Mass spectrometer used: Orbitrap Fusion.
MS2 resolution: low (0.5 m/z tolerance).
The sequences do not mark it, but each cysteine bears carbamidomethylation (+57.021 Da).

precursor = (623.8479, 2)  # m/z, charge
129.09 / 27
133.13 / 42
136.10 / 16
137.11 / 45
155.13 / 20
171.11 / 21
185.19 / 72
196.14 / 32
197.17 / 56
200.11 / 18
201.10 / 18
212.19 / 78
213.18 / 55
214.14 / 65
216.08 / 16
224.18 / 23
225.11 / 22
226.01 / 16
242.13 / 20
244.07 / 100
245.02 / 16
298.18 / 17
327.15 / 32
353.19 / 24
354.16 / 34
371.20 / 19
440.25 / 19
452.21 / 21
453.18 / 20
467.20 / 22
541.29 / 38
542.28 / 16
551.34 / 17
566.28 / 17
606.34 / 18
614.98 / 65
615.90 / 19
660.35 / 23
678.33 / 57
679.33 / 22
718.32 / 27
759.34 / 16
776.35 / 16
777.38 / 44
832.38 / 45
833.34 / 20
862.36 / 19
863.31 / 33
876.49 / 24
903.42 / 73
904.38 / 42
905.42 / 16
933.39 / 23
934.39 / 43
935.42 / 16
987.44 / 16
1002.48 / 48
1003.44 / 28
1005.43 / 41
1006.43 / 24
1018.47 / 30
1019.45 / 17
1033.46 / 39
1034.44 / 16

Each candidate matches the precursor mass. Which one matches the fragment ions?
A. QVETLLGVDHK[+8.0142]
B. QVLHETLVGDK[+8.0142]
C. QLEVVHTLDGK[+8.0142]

C, which is QLEVVHTLDGK[+8.0142]. Counting the matched b and y ions gives 2 for A, 3 for B and 12 for C.

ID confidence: confident, 99%
Peak identities: 137.11 (y1-H2O), 155.13 (y1), 212.19 (y2), 214.14 (a2), 224.18 (b2-H2O), 242.13 (b2), 327.15 (y3), 353.19 (b3-H2O), 354.16 (b3-NH3), 371.20 (b3), 440.25 (y4), 452.21 (b4-H2O), 541.29 (y5), 542.28 (y5 M+1), 551.34 (b5-H2O), 614.98 (p-H2O^2), 660.35 (y6-H2O), 678.33 (y6), 679.33 (y6 M+1), 777.38 (y7), 876.49 (y8), 903.42 (b8-NH3), 904.38 (b8-NH3 M+1), 1005.43 (y9), 1006.43 (y9 M+1), 1018.47 (b9-NH3), 1019.45 (b9-NH3 M+1)